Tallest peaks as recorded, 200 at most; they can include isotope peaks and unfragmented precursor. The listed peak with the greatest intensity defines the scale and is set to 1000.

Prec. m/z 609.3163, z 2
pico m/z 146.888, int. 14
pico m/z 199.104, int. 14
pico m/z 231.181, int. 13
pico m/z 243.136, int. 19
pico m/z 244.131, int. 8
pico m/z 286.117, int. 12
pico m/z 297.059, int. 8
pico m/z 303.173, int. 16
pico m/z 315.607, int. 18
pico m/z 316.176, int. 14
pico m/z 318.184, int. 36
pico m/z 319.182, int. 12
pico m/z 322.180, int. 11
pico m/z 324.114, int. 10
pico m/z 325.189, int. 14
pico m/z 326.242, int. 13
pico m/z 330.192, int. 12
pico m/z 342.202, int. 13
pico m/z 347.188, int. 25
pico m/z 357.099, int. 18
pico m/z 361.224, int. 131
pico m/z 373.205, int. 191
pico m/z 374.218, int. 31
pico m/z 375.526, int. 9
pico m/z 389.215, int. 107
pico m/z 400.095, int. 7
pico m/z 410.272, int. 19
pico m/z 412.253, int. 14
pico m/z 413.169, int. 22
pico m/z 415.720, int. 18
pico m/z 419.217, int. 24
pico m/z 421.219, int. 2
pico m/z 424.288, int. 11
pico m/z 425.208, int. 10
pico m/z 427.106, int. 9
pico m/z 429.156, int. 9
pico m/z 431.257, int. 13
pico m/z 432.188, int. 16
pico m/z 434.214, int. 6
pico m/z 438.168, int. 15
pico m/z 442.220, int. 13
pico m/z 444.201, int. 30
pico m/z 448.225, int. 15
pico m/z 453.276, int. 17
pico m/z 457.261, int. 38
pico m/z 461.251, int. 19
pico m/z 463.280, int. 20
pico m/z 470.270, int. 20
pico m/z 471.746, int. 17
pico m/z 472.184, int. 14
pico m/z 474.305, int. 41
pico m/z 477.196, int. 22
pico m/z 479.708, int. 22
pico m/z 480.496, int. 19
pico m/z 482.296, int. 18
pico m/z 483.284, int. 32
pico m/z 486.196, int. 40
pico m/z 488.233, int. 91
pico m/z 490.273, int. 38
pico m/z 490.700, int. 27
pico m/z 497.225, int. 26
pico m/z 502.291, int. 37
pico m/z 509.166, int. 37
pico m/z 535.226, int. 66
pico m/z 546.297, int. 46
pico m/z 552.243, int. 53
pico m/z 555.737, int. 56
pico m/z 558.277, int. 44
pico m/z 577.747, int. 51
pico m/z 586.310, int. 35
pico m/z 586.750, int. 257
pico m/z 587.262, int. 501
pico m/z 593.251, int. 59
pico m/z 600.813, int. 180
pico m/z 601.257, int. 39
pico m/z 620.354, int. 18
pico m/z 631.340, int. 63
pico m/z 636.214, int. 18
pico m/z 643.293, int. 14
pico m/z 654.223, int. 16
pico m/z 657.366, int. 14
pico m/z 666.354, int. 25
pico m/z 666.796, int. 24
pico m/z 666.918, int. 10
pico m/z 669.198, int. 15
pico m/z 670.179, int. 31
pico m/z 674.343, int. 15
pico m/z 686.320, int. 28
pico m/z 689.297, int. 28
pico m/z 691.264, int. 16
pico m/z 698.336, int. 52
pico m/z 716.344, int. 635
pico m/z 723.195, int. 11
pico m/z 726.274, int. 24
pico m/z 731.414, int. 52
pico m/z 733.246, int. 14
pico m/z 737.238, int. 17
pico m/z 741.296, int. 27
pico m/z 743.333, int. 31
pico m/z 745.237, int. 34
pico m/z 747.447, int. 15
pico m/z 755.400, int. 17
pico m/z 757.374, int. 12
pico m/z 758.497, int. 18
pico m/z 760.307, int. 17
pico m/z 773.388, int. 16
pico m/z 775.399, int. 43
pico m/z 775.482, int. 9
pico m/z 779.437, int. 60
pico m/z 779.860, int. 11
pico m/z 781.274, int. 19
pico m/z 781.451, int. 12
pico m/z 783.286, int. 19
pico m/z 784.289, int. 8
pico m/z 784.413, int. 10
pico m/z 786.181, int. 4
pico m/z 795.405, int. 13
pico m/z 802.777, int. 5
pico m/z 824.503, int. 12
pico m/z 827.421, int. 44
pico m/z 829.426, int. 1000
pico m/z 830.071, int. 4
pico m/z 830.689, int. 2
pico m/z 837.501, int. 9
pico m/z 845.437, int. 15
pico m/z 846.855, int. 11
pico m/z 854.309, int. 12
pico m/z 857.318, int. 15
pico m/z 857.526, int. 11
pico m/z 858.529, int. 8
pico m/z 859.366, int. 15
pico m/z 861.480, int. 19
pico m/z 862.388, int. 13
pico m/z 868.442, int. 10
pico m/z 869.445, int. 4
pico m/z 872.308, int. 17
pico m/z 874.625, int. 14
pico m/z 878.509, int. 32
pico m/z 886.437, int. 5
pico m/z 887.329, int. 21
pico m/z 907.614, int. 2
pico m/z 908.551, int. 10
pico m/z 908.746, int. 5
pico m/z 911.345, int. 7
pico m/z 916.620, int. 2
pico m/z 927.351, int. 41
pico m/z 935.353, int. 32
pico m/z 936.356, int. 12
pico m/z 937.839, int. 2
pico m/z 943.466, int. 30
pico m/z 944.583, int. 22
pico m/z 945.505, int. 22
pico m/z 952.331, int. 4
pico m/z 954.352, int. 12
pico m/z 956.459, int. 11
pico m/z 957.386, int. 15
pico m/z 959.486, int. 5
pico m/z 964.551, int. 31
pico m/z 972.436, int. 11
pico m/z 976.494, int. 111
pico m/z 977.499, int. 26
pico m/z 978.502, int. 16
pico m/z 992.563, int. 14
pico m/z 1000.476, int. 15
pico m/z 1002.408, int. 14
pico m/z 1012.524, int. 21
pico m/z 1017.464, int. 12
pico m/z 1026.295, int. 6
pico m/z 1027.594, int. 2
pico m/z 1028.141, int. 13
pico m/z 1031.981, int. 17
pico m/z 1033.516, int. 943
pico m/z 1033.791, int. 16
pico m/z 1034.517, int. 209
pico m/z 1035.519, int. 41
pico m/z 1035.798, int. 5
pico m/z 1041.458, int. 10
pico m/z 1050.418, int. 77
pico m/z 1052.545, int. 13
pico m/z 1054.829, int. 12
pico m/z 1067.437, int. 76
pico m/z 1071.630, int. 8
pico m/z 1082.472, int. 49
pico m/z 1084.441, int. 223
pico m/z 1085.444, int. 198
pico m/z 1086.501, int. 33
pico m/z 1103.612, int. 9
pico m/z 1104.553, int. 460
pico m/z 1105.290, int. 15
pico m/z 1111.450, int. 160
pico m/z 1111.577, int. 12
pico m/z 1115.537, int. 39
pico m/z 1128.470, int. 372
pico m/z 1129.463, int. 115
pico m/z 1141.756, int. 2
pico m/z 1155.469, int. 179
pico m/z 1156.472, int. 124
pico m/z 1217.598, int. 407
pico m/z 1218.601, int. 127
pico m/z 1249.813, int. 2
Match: LAGFLEVDPEK
Estimated probability: 99%
Modifications: none
Theoretical neutral mass: 1216.6340 Da
Matched intensity: 42%
Protein's organism: Periconia digitata
Observed mass: 1216.618 Da
Order not shown by the fragments: P9-K11
Interpreted peaks: 342.20 [internal LEV] | 361.22 [a4] | 373.21 [y3] | 389.22 [b4] | 488.23 [y4] | 600.81 [precursor-NH3(2+)] | 631.34 [b6] | 698.34 [y6-H2O] | 716.34 [y6] | 827.42 [b8-H2O] | 829.43 [y7] | 845.44 [b8] | 976.49 [y8] | 977.50 [y8 iso1] | 978.50 [y8 iso2] | 1033.52 [y9] | 1034.52 [y9 iso1] | 1035.52 [y9 iso2] | 1104.55 [y10]

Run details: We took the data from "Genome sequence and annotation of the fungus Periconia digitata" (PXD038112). Organism: Periconia digitata. Experimental condition: strain: Y3 (CNCM I-4278); material: mycelium. The digest was prepared with trypsin. Data acquired on timsTOF Pro.